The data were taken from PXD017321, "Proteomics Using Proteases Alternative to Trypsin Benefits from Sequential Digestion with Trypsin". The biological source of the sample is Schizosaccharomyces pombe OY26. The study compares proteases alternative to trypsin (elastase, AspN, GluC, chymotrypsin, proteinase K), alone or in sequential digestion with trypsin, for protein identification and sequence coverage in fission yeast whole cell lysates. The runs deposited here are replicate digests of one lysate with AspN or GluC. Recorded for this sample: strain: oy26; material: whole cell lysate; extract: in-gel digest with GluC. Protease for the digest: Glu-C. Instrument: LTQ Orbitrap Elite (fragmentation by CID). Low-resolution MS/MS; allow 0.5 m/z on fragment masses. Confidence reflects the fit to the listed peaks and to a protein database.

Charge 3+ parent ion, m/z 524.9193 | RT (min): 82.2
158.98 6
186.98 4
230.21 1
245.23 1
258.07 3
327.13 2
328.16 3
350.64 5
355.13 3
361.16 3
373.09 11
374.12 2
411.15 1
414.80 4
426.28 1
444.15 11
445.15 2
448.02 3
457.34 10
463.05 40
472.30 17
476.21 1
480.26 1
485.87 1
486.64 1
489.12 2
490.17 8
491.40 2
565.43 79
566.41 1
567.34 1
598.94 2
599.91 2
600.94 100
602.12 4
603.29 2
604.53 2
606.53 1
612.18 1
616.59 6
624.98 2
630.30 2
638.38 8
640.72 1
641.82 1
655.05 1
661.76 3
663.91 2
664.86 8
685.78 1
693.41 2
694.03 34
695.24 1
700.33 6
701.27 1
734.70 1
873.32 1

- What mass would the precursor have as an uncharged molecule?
  The expression (m/z − 1.00728) × 3 evaluates to 1571.736 Da.

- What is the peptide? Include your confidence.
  {"DAWAWDKPIEGRE": "very high"}

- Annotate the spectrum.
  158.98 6 n/a
186.98 4 b2
230.21 1 n/a
245.23 1 n/a
258.07 3 n/a
327.13 2 n/a
328.16 3 n/a
350.64 5 y6²⁺
355.13 3 b3-H2O
361.16 3 y3
373.09 11 b3
374.12 2 b3 M+1
411.15 1 n/a
414.80 4 y7²⁺
426.28 1 n/a
444.15 11 b4
445.15 2 b4 M+1
448.02 3 n/a
457.34 10 y11-NH3³⁺ or y11-H2O³⁺
463.05 40 y11³⁺
472.30 17 y8²⁺
476.21 1 n/a
480.26 1 n/a
485.87 1 n/a
486.64 1 n/a
489.12 2 n/a
490.17 8 y4
491.40 2 n/a
565.43 79 y9²⁺
566.41 1 n/a
567.34 1 n/a
598.94 2 n/a
599.91 2 n/a
600.94 100 y10²⁺
602.12 4 n/a
603.29 2 n/a
604.53 2 n/a
606.53 1 n/a
612.18 1 n/a
616.59 6 n/a
624.98 2 n/a
630.30 2 b5
638.38 8 n/a
640.72 1 n/a
641.82 1 n/a
655.05 1 n/a
661.76 3 n/a
663.91 2 n/a
664.86 8 n/a
685.78 1 n/a
693.41 2 n/a
694.03 34 y11²⁺
695.24 1 n/a
700.33 6 y6
701.27 1 y6 M+1
734.70 1 n/a
873.32 1 n/a

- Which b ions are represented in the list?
  b2, b3, b4 and b5.

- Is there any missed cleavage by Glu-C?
  1; cleavage was missed after E10.